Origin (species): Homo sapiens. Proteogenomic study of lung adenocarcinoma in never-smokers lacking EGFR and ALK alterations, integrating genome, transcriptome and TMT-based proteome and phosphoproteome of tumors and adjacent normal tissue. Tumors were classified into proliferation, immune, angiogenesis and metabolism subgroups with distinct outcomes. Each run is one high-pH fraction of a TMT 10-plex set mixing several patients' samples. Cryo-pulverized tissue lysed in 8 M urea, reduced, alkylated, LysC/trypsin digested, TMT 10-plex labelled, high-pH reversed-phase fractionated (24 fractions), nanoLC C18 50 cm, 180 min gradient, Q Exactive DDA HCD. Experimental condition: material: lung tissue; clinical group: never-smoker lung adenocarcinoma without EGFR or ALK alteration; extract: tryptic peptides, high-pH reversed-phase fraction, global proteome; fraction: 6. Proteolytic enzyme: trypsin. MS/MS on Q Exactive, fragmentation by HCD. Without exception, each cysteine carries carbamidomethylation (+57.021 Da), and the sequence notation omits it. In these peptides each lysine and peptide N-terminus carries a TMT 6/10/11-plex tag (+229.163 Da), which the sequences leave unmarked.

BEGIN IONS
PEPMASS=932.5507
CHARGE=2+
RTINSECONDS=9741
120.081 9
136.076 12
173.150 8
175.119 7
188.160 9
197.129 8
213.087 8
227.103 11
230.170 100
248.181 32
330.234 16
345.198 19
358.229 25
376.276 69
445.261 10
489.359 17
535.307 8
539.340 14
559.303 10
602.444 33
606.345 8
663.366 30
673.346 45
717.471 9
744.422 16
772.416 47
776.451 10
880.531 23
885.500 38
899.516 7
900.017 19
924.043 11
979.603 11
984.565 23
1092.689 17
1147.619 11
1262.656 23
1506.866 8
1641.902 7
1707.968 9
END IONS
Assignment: QSNNVLVYDLLK (very strong, 99%)
Mods: only the fixed ones
Molecular formula: C79[13C]8H144N18[15N]2O24
Precursor error: -0.2 ppm
Cleavages seen: 11 of 11
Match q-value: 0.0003
Protein's organism: Homo sapiens
Precursor neutral mass: 1863.087 Da
Order not shown by the fragments: none
Explained peaks: 136.076 imm. Y, 230.170 whole tag, 330.234 a1, 358.229 b1, 376.276 y1, 445.261 b2, 489.359 y2, 559.303 b3, 602.444 y3, 673.346 b4, 717.471 y4, 744.422 a5, 772.416 b5, 880.531 y5, 885.500 b6, 924.043 parent-NH3 2+, 979.603 y6, 984.565 b7, 1092.689 y7, 1262.656 b9, 1506.866 y11